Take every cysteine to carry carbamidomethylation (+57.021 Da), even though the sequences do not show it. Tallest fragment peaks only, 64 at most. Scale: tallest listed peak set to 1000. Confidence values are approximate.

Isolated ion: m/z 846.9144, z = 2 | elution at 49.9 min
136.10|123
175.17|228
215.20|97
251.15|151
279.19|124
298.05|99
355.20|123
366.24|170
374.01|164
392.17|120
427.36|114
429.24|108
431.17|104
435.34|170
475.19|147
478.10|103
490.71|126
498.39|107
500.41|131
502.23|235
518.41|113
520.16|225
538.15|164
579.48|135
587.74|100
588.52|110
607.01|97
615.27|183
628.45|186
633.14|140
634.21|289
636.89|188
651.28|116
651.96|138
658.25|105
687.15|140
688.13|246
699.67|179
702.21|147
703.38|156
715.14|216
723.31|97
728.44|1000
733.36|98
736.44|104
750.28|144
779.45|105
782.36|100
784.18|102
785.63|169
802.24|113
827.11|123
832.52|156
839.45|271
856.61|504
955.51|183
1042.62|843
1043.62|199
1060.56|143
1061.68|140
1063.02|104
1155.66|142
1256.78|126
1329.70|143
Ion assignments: 175.17 [y1]; 502.23 [y5]; 728.44 [y7]; 856.61 [y8]; 955.51 [y9]; 1042.62 [y10]; 1155.66 [y11]; 1256.78 [y12]; 279.19 [b2]; 366.24 [b3]; 538.15 [b5]; 651.28 [b6]; 427.36 [y4-H2O]; 839.45 [y8-NH3]; 520.16 [b5-H2O]; 251.15 [a2]; 136.10 [immonium Y]; 1043.62 [y10 13C]
Plausible peptides:
1. DYSATISVQPEGAQAR | very strong
Modified residues: none | Chemical formula: C71H113N21O27 | Calculated mass: 1691.8115 Da | Observed mass: 1691.814 Da

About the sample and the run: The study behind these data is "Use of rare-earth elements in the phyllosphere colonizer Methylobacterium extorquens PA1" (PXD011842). Origin (species): Methylorubrum extorquens PA1. Conditions of this sample: strain: PA1; material: bacterial cells. The peptides come from proteins digested with trypsin. Spectra were acquired by HCD fragmentation; the instrument was Orbitrap Fusion. Fragments were measured at unit resolution, so match them within 0.5 m/z.